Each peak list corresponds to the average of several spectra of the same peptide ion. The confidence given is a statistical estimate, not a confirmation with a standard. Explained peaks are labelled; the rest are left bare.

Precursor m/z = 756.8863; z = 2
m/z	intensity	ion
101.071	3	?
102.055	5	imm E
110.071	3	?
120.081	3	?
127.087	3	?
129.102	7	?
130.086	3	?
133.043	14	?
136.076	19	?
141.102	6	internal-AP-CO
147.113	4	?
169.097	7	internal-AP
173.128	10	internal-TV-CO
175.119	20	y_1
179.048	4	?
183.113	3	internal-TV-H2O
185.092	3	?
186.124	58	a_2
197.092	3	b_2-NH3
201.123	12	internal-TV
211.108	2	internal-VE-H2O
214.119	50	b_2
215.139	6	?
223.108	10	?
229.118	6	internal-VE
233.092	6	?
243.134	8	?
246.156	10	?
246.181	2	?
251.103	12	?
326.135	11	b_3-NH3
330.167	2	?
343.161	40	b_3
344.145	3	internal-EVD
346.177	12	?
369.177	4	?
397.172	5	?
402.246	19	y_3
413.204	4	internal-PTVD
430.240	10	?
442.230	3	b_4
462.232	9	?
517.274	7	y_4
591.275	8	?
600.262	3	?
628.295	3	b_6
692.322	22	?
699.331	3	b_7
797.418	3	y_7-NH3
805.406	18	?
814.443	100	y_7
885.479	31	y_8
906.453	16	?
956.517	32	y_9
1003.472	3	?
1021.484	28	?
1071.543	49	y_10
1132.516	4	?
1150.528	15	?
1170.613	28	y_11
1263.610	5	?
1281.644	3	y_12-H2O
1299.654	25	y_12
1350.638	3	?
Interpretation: NVEVDAAPTVDLNR
Match probability: 99%
Competing matches: none
Modifications: none
Molecular formula: C63H105N19O24
Residues the ladder does not order: N1-V2, P8-V10, L12-N13

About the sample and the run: This sample is of Homo sapiens origin. The peptide ions were fragmented by HCD.